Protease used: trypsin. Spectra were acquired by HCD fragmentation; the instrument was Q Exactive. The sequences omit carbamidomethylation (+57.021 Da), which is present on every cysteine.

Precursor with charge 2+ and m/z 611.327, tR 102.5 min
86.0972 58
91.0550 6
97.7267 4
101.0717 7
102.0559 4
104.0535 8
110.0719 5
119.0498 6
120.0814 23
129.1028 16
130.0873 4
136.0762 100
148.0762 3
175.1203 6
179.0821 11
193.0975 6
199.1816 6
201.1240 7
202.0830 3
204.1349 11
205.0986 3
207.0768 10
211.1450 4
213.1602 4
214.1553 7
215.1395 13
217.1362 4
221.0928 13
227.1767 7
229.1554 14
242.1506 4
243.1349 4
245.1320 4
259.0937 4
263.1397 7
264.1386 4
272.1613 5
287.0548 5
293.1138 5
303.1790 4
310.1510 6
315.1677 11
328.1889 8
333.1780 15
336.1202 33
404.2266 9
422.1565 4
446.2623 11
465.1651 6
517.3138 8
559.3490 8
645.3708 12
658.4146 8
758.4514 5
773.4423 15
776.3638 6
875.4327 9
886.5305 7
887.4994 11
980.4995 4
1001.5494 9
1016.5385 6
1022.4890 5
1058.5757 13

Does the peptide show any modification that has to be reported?
None.

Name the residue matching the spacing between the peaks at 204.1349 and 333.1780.
A residue mass of 129.0426, that of glutamate (E), matches the observed gap of 129.0431.

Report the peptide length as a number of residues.
Peptide length = 11 residues.

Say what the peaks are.
m/z 86.0972: L/I immonium
m/z 102.0559: E immonium
m/z 129.1028: y1-H2O
m/z 130.0873: y1-NH3
m/z 136.0762: Y immonium
m/z 193.0975: a2
m/z 199.1816: int LI-CO
m/z 204.1349: y2
m/z 213.1602: int VL
m/z 215.1395: int IE-CO
m/z 221.0928: b2
m/z 227.1767: int LI
m/z 243.1349: int IE
m/z 315.1677: y3-H2O
m/z 328.1889: int LDV
m/z 333.1780: y3
m/z 336.1202: b3
m/z 446.2623: y4
m/z 559.3490: y5
m/z 658.4146: y6
m/z 773.4423: y7
m/z 886.5305: y8
m/z 1001.5494: y9
m/z 1058.5757: y10

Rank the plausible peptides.
YGDLDVLIEGK (99%)

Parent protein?
JmjC domain-containing protein (NEMVEDRAFT_v1g248390, A7T0R8), residues 63 to 73.

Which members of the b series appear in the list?
b2 and b3.